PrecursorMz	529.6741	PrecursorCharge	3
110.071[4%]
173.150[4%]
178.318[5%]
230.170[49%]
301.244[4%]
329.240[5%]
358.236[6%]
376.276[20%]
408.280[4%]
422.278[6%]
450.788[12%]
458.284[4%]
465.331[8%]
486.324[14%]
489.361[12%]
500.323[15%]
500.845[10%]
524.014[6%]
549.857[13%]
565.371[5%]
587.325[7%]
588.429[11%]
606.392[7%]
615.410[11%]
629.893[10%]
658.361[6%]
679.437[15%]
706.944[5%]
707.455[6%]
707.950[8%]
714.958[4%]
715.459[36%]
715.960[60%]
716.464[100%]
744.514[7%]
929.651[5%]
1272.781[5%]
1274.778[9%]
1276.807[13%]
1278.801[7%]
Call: [TMT6plex]-VEEAPVK[TMT6plex]K[TMT6plex] (confidence 99%)
Modified residues: a TMT 6/10/11-plex tag on the N-terminus, a TMT 6/10/11-plex tag on K7 and a TMT 6/10/11-plex tag on K8
Monoisotopic mass: 1586.0012 Da
Precursor error: -0.4 ppm
Matched intensity: 25%
Bonds covered: 5 of 7
Protein match: Biorientation of chromosomes in cell division protein 1-like 1 (BOD1L1, Q8NFC6)
Peak identities:
mz,ion
376.276,y1
929.651,y4
465.331,y4^2+
500.845,y5^2+
565.371,y6^2+
629.893,y7^2+
329.240,b1
458.284,b2
587.325,b3
658.361,b4
301.244,a1
230.170,whole tag

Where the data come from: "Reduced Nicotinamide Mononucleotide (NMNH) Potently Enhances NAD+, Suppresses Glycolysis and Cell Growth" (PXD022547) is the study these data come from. organism=Homo sapiens. Digestion: trypsin. Fragmentation: HCD; instrument: Orbitrap Fusion Lumos.